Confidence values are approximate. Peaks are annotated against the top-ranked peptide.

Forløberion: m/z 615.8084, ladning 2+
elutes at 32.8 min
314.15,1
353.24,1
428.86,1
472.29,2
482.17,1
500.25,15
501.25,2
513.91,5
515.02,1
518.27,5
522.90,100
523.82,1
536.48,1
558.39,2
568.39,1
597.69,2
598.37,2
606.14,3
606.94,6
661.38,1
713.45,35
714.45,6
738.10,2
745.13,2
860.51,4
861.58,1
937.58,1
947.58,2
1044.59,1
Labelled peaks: 713.45 is y8, 860.51 is y9 +F, 522.90 is y11(2+) +PS, 518.27 is b5, 513.91 is y11-18(2+), 500.25 is b5-18, 606.94 is p-18(2+), 501.25 is b5-18 iso1, 714.45 is y8 iso1, 861.58 is y9 iso1
Peptide: DAPSFPGQAGGVK
How sure: probable, 90%
Theoretical neutral mass: 1229.6041 Da | Precursor mass error: -1.5 ppm | Explained intensity: 86% | Cleavages seen: 3 of 12

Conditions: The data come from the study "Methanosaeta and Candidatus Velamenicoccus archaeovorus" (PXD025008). The sample: run type: fraction series; organism: Methanosaeta and Candidatus Velamenicoccus archaeovorus (enrichment culture); material: cells; medium: methanogenic medium with limonene as carbon source; extract: 10 000 S pellet (10kS cells); fraction: gel slice 04. Protein digestion was performed with trypsin. Data were collected with CID fragmentation on LTQ Orbitrap Velos. Fragments were measured at unit resolution, so match them within 0.5 m/z.